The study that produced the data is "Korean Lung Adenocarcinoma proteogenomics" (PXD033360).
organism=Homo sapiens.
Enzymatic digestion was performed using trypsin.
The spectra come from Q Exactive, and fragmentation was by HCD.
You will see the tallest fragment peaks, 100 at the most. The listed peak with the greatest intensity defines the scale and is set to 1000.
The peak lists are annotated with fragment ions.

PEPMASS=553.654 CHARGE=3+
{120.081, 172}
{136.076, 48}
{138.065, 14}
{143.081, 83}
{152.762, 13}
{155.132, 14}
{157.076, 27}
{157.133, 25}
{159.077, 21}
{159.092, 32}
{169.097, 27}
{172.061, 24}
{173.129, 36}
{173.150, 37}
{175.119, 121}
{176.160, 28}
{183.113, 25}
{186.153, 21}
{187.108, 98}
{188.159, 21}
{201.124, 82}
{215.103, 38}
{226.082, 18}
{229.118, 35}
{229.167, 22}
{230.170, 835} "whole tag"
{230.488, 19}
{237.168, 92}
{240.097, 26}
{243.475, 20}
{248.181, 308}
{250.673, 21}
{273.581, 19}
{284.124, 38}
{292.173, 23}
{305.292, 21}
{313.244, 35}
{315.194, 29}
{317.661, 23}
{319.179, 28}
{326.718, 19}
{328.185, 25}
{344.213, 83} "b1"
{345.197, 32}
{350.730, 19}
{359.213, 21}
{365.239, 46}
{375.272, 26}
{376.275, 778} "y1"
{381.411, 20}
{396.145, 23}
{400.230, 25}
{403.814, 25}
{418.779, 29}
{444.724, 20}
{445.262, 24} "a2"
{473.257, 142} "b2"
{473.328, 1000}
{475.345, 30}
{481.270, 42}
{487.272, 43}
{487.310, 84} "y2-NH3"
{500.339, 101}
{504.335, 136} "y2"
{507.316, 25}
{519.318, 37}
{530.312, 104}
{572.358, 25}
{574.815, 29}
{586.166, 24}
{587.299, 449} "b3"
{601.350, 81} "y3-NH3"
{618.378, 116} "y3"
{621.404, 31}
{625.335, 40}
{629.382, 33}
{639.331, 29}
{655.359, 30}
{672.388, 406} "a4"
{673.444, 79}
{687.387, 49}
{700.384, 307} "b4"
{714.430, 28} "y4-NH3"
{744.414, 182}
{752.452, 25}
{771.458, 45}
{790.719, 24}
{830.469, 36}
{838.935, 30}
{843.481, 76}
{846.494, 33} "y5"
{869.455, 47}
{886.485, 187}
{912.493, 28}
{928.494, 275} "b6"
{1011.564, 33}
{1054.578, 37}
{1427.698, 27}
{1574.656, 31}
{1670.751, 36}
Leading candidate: [+229.1629]-NENLLDLNQK[+229.1629]
How sure: 99%
Chemical formula: C66[13C]8H125N17[15N]2O23
Theoretical neutral mass: 1657.9405 Da
Explained intensity: 45%
Bonds covered: 9 of 9
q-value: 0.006
From protein: Bridge-like lipid transfer protein family member 2 (BLTP2, Q14667)
Observed mass: 1657.940 Da